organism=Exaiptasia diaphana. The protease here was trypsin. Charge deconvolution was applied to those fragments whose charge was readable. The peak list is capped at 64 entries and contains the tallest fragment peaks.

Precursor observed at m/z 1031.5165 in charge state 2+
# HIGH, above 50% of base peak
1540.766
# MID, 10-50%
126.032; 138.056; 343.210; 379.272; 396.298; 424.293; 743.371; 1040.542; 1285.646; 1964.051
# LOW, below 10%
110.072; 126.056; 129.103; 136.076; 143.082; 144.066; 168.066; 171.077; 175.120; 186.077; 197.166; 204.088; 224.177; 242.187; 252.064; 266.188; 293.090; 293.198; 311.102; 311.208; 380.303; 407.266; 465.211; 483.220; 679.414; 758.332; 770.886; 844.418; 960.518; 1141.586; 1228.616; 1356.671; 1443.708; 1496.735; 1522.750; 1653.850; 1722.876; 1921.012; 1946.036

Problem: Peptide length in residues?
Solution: The peptide is 20 residues long.

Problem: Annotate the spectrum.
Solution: y1 175.120, b2-H2O 224.177, b2 242.187, b3-H3PO4 311.208, y3 343.210, b4-H3PO4 424.293, b7-H3PO4 679.414, y7 743.371, y16^2+ 770.886, y8 844.418, y10 1040.542, y11 1141.586, y12 1228.616, y13 1285.646, y14 1356.671, y15 1443.708, y16-H2O 1522.750, y16 1540.766, y17 1653.850, y18-H3PO4 1722.876

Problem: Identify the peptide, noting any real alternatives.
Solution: KIS[Phospho]IPSAGSTPVTPSTDAPR
Conf.: 99%
Close rivals: none found

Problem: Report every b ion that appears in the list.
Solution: b2.

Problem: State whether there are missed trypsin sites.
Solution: 1 (after K1).

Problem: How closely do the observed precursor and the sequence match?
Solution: From the calculated m/z, 1031.5145, an error of +2.0 ppm follows.

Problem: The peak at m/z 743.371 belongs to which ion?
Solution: m/z 743.371 is identified as y7, representing the last 7 residues (PSTDAPR), charge 1+.